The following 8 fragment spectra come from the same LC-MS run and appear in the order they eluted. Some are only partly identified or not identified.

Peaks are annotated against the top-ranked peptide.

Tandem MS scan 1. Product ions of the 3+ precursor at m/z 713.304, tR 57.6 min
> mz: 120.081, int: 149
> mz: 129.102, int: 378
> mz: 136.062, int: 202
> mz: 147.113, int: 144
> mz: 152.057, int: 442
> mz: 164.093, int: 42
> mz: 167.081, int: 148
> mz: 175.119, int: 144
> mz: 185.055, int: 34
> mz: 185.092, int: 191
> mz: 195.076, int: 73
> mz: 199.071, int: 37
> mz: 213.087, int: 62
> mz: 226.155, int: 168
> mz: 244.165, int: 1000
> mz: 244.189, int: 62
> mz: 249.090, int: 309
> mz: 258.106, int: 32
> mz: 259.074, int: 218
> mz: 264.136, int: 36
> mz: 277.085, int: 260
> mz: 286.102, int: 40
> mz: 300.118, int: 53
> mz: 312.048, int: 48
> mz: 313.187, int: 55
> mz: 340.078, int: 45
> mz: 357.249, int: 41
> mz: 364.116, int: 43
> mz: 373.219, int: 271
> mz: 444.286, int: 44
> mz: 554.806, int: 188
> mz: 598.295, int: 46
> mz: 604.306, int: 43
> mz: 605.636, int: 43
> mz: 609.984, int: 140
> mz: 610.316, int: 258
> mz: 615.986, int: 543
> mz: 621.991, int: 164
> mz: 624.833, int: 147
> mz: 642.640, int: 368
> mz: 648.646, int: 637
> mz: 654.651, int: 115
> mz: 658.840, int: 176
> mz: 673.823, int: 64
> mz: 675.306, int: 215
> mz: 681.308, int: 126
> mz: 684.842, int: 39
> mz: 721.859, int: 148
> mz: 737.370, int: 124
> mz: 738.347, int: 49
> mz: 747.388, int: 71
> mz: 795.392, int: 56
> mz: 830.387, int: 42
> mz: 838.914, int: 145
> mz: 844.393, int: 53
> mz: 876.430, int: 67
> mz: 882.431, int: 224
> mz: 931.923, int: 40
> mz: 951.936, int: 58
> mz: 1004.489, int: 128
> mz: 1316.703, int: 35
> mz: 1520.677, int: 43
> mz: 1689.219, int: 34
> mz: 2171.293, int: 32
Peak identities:
- y1 +K, 147.11
- y2 +P, 244.17
- y3 +L, 357.25
- y4 +S, 444.29
- y7 +SSE, 747.39
- y8 +E, 876.43
- y9 +Q, 1004.49
- y11 2+ +SK, 610.32
- y12 2+ +P, 658.84
- b2 +M[+15.9949]E, 277.09
- b3 +S, 364.12
- y1-H2O, 129.10
- y2-H2O, 226.16
- y14-H3PO4 2+, 721.86
- y15-H3PO4 2+, 795.39
- y16-H3PO4 2+, 838.91
- y17-H3PO4 2+, 882.43
- b2-CH4SO, 213.09
- b2-H2O, 259.07
- b3-CH4SO, 300.12
- a2, 249.09
- int(PSK), 313.19
- F immonium, 120.08
ID: M[+15.9949]ESSFGS[+79.9663]PSKQESSESLPK
Posterior probability: 99%
Calculated mass: 2136.8922 Da
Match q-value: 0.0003
Species: Homo sapiens

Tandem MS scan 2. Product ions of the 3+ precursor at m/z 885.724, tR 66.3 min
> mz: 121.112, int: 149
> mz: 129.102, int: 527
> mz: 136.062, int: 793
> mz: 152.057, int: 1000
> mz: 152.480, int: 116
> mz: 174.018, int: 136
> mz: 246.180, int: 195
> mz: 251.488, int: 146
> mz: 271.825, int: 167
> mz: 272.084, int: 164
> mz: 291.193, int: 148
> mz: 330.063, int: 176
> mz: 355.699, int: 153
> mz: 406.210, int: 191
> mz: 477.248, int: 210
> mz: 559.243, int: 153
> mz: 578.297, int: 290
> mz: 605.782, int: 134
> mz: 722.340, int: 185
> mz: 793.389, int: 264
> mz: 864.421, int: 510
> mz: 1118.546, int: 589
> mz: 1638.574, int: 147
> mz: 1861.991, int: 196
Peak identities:
- y2 +KV, 246.18
- y3 +C[+57.0215], 406.21
- y4 +A, 477.25
- y5 +T, 578.30
- b7, 722.34
- b8 +A, 793.39
- b9 +A, 864.42
- y11-H3PO4, 1118.55
ID: KGGSYTQAASSDSAQGSDVS[+79.9663]LTAC[+57.0215]KV
Posterior probability: 65%
Also possible: KGGSYTQAASSDSAQGS[+79.9663]DVSLTAC[+57.0215]KV (25%)
The site of the modification is ambiguous.
Species: Homo sapiens

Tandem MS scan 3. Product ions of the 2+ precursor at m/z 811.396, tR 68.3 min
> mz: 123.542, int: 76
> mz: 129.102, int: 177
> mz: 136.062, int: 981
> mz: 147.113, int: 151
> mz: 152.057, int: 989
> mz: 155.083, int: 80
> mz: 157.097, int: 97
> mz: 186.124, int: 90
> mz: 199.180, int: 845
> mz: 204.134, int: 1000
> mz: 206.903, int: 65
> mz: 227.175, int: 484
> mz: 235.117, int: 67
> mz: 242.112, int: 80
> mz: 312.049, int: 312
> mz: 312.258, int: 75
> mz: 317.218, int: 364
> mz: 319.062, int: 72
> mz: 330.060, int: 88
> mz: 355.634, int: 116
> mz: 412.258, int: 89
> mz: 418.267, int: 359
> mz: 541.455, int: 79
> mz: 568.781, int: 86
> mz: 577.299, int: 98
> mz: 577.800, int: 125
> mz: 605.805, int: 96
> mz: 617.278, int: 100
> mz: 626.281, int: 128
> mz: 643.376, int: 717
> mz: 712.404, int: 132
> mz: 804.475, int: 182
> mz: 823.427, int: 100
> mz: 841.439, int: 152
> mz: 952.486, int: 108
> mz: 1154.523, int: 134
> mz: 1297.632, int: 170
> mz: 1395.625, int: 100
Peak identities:
- y1 +K, 147.11
- y2 +G, 204.13
- y3 +L, 317.22
- y4 +T, 418.27
- y6 +PQ, 643.38
- y10, 1154.52
- y11 2+ +P, 626.28
- y13 +SG, 1395.63
- b2 +LL, 227.18
- y1-H2O, 129.10
- y2-H2O, 186.12
- y7-H3PO4, 712.40
- y8-H3PO4, 841.44
- y11-H3PO4 2+, 577.30
- y11-H2O 2+, 617.28
- y12-H3PO4 2+, 605.81
- y13-H3PO4, 1297.63
- a2, 199.18
- int(GP), 155.08
- int(SGP), 242.11
- y11-H3PO4 2+ iso1, 577.80
ID: LLSGPSQES[+79.9663]PQTLGK
Posterior probability: 99%
Calculated mass: 1620.7760 Da
Species: Homo sapiens

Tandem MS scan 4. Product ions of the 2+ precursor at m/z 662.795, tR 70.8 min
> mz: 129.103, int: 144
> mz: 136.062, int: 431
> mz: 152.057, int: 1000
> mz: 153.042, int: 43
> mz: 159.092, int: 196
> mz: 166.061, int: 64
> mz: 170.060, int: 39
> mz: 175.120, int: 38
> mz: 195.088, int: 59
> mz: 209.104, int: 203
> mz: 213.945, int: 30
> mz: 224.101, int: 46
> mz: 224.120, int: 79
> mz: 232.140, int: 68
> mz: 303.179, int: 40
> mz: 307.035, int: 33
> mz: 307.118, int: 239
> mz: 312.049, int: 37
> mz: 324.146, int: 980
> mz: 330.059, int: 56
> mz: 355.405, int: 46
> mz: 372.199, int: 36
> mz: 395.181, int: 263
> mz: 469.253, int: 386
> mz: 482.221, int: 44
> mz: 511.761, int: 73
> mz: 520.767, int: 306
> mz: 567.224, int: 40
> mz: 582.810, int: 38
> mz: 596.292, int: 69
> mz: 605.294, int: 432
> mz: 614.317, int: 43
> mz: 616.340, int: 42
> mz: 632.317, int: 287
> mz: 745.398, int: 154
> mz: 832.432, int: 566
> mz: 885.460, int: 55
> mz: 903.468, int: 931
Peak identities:
- y1 +R, 175.12
- y2 +G, 232.14
- y5 +PAS[+79.9663], 567.22
- b2 +WH, 324.15
- b3 +A, 395.18
- b4 +S, 482.22
- y4-H3PO4, 372.20
- y5-H3PO4, 469.25
- y6-H3PO4, 632.32
- y7-H3PO4, 745.40
- y8-H3PO4, 832.43
- y9-H3PO4, 903.47
- y10-H3PO4 2+, 520.77
- int(HA), 209.10
- W immonium, 159.09
ID: WHASLYPAS[+79.9663]GR
Posterior probability: 99%
Calculated mass: 1323.5761 Da
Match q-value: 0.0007
Species: Homo sapiens

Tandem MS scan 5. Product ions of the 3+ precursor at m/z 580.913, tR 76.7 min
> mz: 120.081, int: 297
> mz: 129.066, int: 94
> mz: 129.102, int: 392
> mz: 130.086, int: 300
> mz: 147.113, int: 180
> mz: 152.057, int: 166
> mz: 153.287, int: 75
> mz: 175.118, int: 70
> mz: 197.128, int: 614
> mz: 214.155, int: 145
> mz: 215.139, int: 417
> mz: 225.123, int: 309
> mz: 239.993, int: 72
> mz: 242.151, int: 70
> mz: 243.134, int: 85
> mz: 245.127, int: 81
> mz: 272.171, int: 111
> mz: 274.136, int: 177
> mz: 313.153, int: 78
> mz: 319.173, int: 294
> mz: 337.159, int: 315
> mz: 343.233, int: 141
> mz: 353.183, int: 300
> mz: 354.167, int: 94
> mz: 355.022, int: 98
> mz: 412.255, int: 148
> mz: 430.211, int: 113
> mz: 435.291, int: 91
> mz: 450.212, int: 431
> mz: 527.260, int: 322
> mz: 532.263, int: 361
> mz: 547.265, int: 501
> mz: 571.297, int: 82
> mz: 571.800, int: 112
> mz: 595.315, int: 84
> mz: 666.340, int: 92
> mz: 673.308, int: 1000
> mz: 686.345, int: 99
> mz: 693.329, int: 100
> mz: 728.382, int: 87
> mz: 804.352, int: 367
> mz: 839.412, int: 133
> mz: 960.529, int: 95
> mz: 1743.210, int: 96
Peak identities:
- y1 +R, 175.12
- y3 +GS, 319.17
- y4 +M, 450.21
- y5 +P, 547.27
- y5 2+, 274.14
- b2 +FP, 245.13
- b4 +QG, 430.21
- b5 +P, 527.26
- b8 +PSQ, 839.41
- y7-H3PO4, 673.31
- y7-H3PO4 2+, 337.16
- y8-H3PO4, 804.35
- b7-H2O, 693.33
- int(PSQ), 313.15
- F immonium, 120.08
ID: FPQGPPSQMGS[+79.9663]PMGSR
Posterior probability: 99%
Calculated mass: 1739.7161 Da
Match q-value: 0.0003
Species: Homo sapiens

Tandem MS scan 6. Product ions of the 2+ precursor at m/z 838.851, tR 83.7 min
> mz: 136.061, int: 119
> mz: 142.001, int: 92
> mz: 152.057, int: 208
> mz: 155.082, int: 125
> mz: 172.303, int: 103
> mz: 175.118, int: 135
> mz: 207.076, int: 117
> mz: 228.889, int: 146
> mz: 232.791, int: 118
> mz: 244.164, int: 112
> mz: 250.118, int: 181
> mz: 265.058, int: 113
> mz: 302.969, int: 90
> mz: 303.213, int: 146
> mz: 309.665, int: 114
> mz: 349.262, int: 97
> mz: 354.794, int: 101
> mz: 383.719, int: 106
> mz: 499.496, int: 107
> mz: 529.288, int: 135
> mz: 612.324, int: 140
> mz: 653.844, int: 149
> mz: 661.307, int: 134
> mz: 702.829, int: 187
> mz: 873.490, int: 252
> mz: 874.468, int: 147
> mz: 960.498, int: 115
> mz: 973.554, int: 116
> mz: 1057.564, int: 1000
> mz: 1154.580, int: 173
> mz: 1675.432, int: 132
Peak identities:
- y1 +R, 175.12
- y8, 873.49
- y9 +S, 960.50
- y10 +P, 1057.56
- y10 2+, 529.29
- y12 2+ +PS[+79.9663], 661.31
- y12-H3PO4 2+, 612.32
- y13-H3PO4 2+, 702.83
- int(PS[+79.9663]), 265.06
ID: SST[+79.9663]PS[+79.9663]PSPLNLSSSR
Posterior probability: 85%
Also possible: another sequence or form (15%)
Calculated mass: 1675.6856 Da
Species: Homo sapiens

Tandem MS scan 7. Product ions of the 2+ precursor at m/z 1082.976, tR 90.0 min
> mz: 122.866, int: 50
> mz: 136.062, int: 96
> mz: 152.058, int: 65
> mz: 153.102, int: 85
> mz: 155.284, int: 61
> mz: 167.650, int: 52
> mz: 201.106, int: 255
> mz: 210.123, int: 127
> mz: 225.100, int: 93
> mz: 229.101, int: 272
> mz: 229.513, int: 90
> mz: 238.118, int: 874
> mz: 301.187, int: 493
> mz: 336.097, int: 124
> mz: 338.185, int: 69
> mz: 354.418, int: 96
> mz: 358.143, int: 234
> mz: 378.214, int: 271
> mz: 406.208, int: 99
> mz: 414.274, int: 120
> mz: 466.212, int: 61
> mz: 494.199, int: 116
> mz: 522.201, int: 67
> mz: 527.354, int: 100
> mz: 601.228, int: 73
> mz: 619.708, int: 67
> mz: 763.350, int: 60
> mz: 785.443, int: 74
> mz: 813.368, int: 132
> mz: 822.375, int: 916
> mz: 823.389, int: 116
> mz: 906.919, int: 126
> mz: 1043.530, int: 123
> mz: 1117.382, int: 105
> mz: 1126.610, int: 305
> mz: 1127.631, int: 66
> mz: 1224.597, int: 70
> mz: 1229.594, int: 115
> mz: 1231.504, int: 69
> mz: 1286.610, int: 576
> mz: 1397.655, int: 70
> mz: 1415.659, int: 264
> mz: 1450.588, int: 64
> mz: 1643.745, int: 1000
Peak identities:
- y3 +GPK, 301.19
- y4 +L, 414.27
- y5 +L, 527.35
- y7 +EE, 785.44
- y9 +EE, 1043.53
- y11 +GE, 1229.59
- y12 +G, 1286.61
- y13 +E, 1415.66
- y15 +PM, 1643.75
- y15 2+, 822.38
- b5, 522.20
- y13-H2O, 1397.66
- y15-H2O 2+, 813.37
- b3-H2O, 336.10
- b6-H2O, 601.23
- a5, 494.20
- int(PM-CO), 201.11
- int(PM), 229.10
- int(PME), 358.14
ID: VSS[+79.9663]PAPMEGGEEEEELLGPK
Posterior probability: 75%
Also possible: VS[+79.9663]SPAPMEGGEEEEELLGPK (15%)
The site of the modification is ambiguous.
Species: Homo sapiens

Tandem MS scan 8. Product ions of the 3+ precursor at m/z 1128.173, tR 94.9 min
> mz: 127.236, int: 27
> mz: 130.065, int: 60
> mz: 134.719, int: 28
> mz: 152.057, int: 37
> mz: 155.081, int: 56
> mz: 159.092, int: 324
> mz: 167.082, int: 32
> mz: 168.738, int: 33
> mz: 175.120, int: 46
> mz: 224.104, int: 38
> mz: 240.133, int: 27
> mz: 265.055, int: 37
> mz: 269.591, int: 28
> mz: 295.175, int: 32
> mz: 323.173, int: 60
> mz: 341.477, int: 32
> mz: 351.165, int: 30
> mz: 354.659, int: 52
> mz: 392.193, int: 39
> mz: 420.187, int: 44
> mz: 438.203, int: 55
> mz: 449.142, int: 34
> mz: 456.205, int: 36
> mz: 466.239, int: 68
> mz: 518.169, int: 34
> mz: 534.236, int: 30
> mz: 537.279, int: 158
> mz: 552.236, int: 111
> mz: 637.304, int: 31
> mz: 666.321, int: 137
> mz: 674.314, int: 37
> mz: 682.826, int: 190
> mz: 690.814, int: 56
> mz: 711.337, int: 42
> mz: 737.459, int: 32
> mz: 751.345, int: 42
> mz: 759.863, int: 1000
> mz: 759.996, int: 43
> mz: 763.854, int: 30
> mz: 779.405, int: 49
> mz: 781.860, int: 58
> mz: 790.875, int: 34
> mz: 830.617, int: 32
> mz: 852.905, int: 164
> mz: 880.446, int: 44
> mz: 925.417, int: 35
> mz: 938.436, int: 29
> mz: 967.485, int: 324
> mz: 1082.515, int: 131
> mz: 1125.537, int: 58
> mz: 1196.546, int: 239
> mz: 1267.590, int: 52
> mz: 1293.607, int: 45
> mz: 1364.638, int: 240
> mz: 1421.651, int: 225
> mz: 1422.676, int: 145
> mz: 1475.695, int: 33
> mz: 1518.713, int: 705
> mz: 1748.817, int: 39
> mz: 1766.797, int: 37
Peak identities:
- y1 +R, 175.12
- y3 +QY, 466.24
- y4 +A, 537.28
- y5 +E, 666.32
- y6 +L, 779.41
- y7 +T, 880.45
- y8 +S, 967.49
- y9 +D, 1082.52
- y10 +N, 1196.55
- y11 +A, 1267.59
- y12 +P, 1364.64
- y12 2+, 682.83
- y13 +G, 1421.65
- y13 2+, 711.34
- y14 +P, 1518.71
- y14 2+, 759.86
- y15 2+ +W, 852.91
- b2 +S[+79.9663]P, 265.06
- y12-NH3 2+, 674.31
- y14-NH3 2+, 751.35
- b2-H3PO4, 167.08
- b4-H2O, 449.14
- b5-H3PO4, 456.21
- b13-H3PO4 2+, 690.81
- b15-H3PO4 2+, 790.88
- b16-H3PO4, 1766.80
- int(PG), 155.08
- int(PGPA), 323.17
- W immonium, 159.09
ID: S[+79.9663]PTTSPIYHNGQDLSWPGPANDSTLEAQYR
Posterior probability: 90%
Calculated mass: 3381.4939 Da
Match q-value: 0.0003
Species: Homo sapiens

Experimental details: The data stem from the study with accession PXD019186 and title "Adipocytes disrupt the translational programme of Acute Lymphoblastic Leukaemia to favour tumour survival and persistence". Biological source: Homo sapiens. Experimental condition: strain: Nalm-6; material: leukaemia cells isolated from co-culture; health: acute lymphoblastic leukaemia; medium: RPMI 1640 with 10% FBS; extract: phosphopeptides (TiO2 enrichment). Cleaved with trypsin. These are HCD spectra acquired on Q Exactive.